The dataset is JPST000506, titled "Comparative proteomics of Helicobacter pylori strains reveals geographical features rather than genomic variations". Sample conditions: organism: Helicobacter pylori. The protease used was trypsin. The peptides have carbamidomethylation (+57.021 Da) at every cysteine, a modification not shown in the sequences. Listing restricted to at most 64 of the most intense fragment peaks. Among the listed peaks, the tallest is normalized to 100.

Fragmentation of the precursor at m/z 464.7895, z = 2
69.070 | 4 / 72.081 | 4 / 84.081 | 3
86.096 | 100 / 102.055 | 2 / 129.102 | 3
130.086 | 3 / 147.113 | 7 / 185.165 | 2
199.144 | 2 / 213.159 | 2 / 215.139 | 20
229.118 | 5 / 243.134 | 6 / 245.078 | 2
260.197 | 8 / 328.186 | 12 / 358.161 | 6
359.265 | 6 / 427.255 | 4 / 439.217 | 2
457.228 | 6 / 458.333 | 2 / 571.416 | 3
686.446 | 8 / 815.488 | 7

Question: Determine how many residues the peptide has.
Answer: Residue count: 8.

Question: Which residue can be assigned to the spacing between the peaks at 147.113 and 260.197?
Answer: Difference 113.084, in line with leucine or isoleucine (L/I) (residue mass 113.084).

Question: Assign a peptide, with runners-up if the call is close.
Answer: IEDLVVIK - 0.99

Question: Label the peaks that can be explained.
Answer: 147.113 y1; 260.197 y2; 359.265 y3; 458.333 y4; 571.416 y5; 686.446 y6; 815.488 y7; 243.134 b2; 358.161 b3; 129.102 y1-H2O; 130.086 y1-NH3; 215.139 a2; 185.165 int LV-CO; 199.144 int VV; 213.159 int LV; 229.118 int DL; 245.078 int ED; 328.186 int DLV; 427.255 int DLVV; 457.228 int EDLV; 72.081 V immonium; 84.081 K-NH3 immonium; 86.096 L/I immonium; 102.055 E immonium

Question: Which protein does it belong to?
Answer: Aminopeptidase HP_1037 (HP_1037, O25681, Helicobacter pylori), residues 343 to 350.

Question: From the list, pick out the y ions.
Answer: y1, y2, y3, y4, y5, y6 and y7.

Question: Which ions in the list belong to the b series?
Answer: b2 and b3.

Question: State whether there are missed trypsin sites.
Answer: None were missed.